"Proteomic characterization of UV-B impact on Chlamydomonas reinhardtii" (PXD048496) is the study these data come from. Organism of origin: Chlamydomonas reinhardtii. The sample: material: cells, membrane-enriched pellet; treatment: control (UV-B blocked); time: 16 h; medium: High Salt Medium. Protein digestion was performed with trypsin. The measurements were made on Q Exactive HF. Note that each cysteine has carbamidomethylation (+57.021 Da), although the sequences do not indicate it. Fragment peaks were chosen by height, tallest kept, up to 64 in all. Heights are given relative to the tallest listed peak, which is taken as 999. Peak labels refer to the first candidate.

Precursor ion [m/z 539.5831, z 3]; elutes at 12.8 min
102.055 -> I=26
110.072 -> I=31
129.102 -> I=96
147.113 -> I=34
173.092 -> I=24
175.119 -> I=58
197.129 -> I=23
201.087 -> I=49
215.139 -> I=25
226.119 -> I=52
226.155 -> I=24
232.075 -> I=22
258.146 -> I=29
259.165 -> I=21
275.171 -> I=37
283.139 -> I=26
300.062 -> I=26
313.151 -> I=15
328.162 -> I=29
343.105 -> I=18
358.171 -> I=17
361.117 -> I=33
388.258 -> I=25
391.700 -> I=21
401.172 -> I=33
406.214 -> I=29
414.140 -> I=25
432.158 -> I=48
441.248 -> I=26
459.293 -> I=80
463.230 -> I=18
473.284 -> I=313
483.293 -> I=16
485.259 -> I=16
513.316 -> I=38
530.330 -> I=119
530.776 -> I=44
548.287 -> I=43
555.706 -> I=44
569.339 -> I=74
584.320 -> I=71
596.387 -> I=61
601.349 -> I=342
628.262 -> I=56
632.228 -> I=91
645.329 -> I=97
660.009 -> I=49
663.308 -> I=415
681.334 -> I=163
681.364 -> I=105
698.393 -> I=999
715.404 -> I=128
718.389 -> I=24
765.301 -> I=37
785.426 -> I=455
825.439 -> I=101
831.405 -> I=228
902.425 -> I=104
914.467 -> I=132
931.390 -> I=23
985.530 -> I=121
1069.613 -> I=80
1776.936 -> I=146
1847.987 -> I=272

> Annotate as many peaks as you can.
y1 175.119 | y4 473.284 | y5 601.349 | y6 698.393 | y7 785.426 | y8 914.467 | b2 201.087 | b4 401.172 | b6 632.228 | y5-17 584.320 | y6-17 681.364 | a1 102.055 | a2 173.092 | int PQ 226.119 | int CA 232.075 | int PQG 283.139 | int SPQ 313.151 | int AEC-18 343.105 | int AEC 361.117 | int AAEC 432.158

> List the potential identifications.
- EAAECAAESPQGQLR | 99%

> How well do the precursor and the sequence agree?
Computed m/z 539.5826, giving +0.9 ppm error.